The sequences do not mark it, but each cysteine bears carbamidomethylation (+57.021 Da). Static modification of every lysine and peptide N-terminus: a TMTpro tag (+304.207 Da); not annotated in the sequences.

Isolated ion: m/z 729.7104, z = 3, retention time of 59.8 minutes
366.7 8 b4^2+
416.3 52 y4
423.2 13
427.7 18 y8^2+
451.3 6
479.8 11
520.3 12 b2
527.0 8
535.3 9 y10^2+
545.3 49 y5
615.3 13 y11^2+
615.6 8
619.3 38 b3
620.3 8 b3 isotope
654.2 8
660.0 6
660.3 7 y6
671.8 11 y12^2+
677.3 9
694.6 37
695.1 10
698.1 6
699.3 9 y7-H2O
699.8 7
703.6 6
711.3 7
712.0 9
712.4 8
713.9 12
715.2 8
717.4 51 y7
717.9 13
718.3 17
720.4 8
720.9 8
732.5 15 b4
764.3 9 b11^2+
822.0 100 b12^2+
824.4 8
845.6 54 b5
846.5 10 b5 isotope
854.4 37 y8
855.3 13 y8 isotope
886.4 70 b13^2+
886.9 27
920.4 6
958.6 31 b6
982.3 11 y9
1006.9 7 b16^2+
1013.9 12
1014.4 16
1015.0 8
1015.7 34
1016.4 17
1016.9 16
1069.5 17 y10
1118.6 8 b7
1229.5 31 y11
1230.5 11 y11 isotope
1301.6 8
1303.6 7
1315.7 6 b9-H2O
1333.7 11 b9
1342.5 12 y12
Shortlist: {"NTVLLICSQHGDEPSGR": "confident"}
PTMs: only the fixed ones
Bond coverage: 13 of 16
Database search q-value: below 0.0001
Protein match: Putative carboxypeptidase (KY5_7109, A0A291QKS6)
Protein positions: 91-107
Protein's organism: Streptomyces formicae
Order not fixed by the main ion series: N1-T2, P14-G16

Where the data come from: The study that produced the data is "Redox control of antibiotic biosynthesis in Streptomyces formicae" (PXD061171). The sample was prepared from Streptomyces formicae. Sample details: material: whole-cell biomass; medium: SFM agar; time: 5 days growth. enzyme=trypsin. Setup: Orbitrap Eclipse, CID. Fragment masses are of low resolution, good to about 0.5 m/z.